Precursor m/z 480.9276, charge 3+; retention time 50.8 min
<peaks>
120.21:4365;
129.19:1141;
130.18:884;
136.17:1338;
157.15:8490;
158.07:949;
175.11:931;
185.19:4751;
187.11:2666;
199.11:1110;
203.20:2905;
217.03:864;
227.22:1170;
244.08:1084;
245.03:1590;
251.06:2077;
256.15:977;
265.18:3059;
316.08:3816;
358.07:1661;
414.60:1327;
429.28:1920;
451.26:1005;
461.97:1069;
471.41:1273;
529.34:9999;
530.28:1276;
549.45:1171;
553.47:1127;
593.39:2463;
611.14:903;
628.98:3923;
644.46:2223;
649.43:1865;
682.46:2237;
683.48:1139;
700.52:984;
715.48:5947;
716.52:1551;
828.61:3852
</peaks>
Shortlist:
1. ALADELLADPKER (confidence 99%)
Modifications: none | Chemical formula: C62H105N17O22 | Theoretical neutral mass: 1439.7620 Da | Precursor mass error: -0.7 ppm | Cleavages seen: 8 of 12 | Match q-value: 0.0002 | Protein match: Anthranilate synthase component 1 (trpE, A0AAX3WET3) | Position in protein: 329-341 | Order not fixed by the main ion series: A1-L2, D4-E5, P10-E12
Assignments: 157.15 (y1-H2O+ or a2+), 175.11 (y1+), 185.19 (b2+), 265.18 (y4++), 471.41 (y8++), 529.34 (y4+), 530.28 (y4+ isotope), 593.39 (y10++), 628.98 (y11++), 644.46 (y5+), 715.48 (y6+), 716.52 (y6+ isotope), 828.61 (y7+)

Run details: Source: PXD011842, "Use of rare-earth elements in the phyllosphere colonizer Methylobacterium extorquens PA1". The sample is from Methylorubrum extorquens PA1. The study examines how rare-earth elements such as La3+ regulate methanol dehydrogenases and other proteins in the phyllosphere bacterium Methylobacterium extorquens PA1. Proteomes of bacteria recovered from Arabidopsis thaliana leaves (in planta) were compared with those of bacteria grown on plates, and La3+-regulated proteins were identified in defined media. The sample: strain: PA1; material: bacterial cells. Digested with trypsin. These are HCD spectra acquired on Orbitrap Fusion. MS2 resolution: low (0.5 m/z tolerance).